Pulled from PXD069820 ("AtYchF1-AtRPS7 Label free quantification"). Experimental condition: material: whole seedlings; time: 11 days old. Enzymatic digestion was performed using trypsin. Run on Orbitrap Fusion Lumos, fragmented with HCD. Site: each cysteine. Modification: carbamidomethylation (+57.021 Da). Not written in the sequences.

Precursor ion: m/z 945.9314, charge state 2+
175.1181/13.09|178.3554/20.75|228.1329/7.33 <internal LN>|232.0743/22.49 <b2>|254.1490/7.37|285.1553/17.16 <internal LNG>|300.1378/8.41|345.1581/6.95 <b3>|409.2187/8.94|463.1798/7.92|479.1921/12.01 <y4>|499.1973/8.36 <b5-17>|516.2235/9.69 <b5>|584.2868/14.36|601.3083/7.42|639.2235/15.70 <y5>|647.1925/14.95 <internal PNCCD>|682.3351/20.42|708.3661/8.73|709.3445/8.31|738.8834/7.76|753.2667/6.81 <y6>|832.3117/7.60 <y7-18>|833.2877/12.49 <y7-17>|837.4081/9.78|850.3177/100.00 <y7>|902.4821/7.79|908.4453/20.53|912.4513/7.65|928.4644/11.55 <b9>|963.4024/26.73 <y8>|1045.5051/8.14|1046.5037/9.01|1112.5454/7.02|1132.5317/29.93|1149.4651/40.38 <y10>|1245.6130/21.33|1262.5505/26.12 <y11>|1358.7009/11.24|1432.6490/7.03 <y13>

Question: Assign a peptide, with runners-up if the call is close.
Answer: ACLNGIIGELPNCCDGK (very strong)

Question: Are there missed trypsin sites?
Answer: The peptide contains none.